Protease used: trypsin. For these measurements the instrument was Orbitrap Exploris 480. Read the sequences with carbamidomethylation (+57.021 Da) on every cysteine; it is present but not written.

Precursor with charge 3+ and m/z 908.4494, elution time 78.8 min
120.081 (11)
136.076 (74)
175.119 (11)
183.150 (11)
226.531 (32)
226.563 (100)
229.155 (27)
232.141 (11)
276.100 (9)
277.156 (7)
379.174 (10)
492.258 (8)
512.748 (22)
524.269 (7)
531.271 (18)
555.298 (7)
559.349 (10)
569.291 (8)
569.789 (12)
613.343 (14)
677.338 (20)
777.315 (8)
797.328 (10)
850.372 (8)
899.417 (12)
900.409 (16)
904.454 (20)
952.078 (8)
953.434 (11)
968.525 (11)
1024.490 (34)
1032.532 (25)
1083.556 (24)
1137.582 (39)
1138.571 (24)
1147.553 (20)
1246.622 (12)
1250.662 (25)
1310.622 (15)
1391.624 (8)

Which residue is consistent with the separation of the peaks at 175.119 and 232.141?
Delta = 57.022; match: glycine (G) (residue mass 57.021).

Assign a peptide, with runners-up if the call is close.
IAQM(+15.99)AHEVGALLYYDGANLNAIM(+15.99)GR
Estimated confidence: confident, 99%
Other candidates: none

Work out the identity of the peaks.
136.076 = Y immonium | 175.119 = y1+ | 232.141 = y2+ | 276.100 = internal-QM(+15.99) | 277.156 = internal-LY | 379.174 = y3+ | 492.258 = y4+ | 512.748 = b10++ | 569.291 = b11++ | 613.343 = y6-CH4SO+ | 677.338 = y6+ | 904.454 = y8+ | 953.434 = b9+ | 968.525 = y10-CH4SO+ | 1024.490 = b10+ | 1032.532 = y10+ | 1083.556 = y11-CH4SO+ | 1137.582 = b11+ | 1147.553 = y11+ | 1246.622 = b23++ | 1250.662 = b12+ | 1310.622 = y12+

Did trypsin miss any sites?
There are none.

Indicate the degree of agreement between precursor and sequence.
Compared with the calculated m/z (908.4475), the error amounts to +2.1 ppm.

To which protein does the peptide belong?
Probable glycine dehydrogenase (decarboxylating) subunit 2 (gcvPB, A0ABX5QRC0), residues 223 to 247.

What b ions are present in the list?
b9, b10, b11, b12 and b23.